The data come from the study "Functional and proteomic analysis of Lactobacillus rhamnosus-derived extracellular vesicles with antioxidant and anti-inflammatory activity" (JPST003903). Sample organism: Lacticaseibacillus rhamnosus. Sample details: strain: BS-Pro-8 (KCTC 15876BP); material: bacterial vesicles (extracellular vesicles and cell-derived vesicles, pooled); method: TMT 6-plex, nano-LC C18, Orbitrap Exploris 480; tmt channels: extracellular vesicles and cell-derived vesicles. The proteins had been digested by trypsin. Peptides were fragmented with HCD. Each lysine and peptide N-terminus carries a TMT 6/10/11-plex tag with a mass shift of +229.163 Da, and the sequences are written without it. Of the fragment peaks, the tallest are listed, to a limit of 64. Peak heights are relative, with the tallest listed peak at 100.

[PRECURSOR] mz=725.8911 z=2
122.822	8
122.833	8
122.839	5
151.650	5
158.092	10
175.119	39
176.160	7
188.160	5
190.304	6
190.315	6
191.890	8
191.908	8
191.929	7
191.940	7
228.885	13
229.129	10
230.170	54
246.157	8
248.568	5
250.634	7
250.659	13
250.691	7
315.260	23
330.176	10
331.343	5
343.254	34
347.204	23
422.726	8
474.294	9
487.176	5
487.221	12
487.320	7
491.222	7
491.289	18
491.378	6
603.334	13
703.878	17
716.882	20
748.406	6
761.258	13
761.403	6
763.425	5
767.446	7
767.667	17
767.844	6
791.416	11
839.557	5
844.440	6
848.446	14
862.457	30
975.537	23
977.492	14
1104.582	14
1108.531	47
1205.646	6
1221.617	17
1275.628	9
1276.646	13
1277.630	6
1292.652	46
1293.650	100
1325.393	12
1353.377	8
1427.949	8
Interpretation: LMETSALETAR 99%
PTMs: only the fixed ones
Intensity explained: 46%
Protein's organism: Lacticaseibacillus rhamnosus
Measured neutral mass: 1449.768 Da
Order not shown by the fragments: T4-S5
Identified fragments: cleaved tag = 230.170, y10 = 1108.531, y1 = 175.119, b1 = 343.254, b6 = 862.457, b7 = 975.537, y3 = 347.204, a1 = 315.260, prec-H2O²⁺ = 716.882, y8 = 848.446, b8 = 1104.582, y9 = 977.492, b3 = 603.334, b5 = 791.416, y1-NH3 = 158.092, y2-NH3 = 229.129, y3-NH3 = 330.176, b2 = 474.294, y2 = 246.157, b6-H2O = 844.440, a5 = 763.425